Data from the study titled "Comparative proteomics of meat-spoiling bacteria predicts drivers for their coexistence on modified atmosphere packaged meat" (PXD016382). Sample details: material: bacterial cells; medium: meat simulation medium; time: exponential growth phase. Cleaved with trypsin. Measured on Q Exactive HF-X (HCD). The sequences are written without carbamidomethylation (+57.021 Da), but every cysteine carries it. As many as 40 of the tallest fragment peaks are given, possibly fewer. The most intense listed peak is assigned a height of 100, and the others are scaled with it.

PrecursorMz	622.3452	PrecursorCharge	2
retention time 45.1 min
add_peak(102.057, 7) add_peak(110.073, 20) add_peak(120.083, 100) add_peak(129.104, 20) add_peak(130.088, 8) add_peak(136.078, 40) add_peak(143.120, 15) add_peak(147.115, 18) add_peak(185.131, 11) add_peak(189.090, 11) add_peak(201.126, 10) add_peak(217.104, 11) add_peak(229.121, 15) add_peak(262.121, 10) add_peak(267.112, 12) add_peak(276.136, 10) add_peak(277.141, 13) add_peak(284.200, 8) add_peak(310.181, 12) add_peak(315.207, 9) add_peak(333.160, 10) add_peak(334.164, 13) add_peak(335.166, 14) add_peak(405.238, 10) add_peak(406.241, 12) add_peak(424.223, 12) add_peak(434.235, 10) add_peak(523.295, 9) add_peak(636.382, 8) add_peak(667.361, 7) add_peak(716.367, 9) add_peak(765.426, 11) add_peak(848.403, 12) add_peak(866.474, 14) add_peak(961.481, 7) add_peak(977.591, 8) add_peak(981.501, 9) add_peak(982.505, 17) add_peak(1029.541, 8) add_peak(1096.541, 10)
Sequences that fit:
* HEALIQEYLK (prob. 60%)
Annotation: immonium H at 110.073 | y_1-H2O+ at 129.104 | y_1-NH3+ at 130.088 | immonium Y at 136.078 | y_1+ at 147.115 | b_2+ at 267.112 | y_3-NH3+ at 406.241